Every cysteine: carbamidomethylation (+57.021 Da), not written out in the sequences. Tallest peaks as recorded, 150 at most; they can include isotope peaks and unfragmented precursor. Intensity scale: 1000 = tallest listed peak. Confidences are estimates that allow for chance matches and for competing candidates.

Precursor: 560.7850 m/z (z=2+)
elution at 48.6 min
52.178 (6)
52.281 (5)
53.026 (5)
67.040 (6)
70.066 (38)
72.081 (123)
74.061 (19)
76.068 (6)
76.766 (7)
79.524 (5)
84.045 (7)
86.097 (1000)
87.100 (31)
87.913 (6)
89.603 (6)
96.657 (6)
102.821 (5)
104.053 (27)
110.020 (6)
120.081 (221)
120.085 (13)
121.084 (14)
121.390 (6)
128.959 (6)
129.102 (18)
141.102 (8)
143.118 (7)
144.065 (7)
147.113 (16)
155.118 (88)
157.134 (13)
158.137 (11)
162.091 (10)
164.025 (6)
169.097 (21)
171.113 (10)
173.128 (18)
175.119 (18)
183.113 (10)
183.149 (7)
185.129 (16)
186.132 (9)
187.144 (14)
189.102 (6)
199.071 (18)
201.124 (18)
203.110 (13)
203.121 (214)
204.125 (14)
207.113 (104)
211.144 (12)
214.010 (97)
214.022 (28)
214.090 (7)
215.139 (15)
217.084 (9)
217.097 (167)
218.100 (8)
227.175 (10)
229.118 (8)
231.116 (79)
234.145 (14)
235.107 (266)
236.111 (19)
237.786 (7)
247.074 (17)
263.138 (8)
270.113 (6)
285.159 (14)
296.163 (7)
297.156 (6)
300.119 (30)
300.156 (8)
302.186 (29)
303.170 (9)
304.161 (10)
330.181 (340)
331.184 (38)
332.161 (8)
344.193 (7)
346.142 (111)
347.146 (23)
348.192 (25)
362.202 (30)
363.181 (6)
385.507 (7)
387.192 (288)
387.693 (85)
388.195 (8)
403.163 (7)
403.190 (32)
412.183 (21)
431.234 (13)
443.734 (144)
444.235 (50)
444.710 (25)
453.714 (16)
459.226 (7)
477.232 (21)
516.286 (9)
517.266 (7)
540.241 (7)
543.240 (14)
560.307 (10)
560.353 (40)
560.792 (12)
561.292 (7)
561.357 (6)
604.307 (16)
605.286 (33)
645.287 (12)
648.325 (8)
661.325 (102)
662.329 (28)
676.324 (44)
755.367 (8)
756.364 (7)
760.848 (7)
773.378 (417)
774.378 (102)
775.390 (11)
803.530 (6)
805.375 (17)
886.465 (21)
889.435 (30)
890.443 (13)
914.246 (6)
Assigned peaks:
147.113  y(1) +K
234.145  y(2) +S
362.202  y(3) +Q
477.232  y(4) +D
605.286  y(5) +Q
676.324  y(6) +A
773.378  y(7) +P
387.192  y(7)(2+)
886.465  y(8) +L
443.734  y(8)(2+)
235.107  b(2) +FS
348.192  b(3) +L
516.286  b(5) +PA
129.102  y(1)-18
344.193  y(3)-18
755.367  y(7)-18
217.097  b(2)-18
330.181  b(3)-18
207.113  a(2)
141.102  int. PA-28
169.097  int. PA
173.128  int. SL-28
183.113  int. SL-18
183.149  int. LP-28
201.124  int. SL
211.144  int. LP
297.156  int. PAQ
412.183  int. PAQD
540.241  int. PAQDQ
70.066  imm. P
84.045  imm. Q-17
86.097  imm. L/I
120.081  imm. F
87.100  imm. L/I+i
121.084  imm. F+i
218.100  b(2)-18+i
236.111  b(2)+i
331.184  b(3)-18+i
387.693  y(7)(2+)+i
388.195  y(7)(2+)+2i
444.235  y(8)(2+)+i
756.364  y(7)-18+i
774.378  y(7)+i
First choice: FSLPAQDQSK
ID confidence: confident, 99%
Precursor error: -0.5 ppm
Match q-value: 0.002
Specificity: one end was not made by the enzyme
Residues whose order the peaks leave open: F1-S2

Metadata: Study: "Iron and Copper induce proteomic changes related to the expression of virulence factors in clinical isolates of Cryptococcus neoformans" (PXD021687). Sampled organism(s): Cryptococcus neoformans VNI. The sample: strain: clinical isolate 2807 (VNI); material: cytoplasmic protein extract of yeast cells; medium: minimal medium. Proteolysis: trypsin. Instrument = Q Exactive HF.